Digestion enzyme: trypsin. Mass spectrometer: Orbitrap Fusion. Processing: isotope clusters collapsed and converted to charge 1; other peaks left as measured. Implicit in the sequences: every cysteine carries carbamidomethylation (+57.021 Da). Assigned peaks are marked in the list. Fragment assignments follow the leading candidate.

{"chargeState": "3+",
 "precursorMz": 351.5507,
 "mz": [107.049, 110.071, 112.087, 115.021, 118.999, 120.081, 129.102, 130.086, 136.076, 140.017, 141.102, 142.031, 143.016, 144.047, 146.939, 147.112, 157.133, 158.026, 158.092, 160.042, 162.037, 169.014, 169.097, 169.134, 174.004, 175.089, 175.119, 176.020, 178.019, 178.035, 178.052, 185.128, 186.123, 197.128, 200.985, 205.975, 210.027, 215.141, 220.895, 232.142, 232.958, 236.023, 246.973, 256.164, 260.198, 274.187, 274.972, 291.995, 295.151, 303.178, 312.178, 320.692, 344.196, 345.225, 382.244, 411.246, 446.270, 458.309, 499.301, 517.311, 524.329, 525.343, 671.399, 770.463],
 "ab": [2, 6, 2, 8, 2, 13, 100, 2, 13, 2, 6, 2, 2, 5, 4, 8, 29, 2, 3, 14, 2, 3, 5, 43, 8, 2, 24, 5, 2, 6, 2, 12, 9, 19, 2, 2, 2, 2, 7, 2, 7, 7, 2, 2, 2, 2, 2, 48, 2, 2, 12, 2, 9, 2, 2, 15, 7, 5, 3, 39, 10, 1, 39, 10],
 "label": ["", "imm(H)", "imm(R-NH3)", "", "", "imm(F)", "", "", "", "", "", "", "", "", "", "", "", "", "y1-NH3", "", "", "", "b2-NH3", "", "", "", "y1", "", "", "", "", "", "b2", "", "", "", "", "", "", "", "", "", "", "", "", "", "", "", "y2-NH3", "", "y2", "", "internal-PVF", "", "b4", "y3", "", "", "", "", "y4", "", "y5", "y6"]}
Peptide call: GKPVFIVHR 0.98
Formula: C50H81N15O10; Theoretical neutral mass: 1051.6291 Da; Measured neutral mass: 1051.630 Da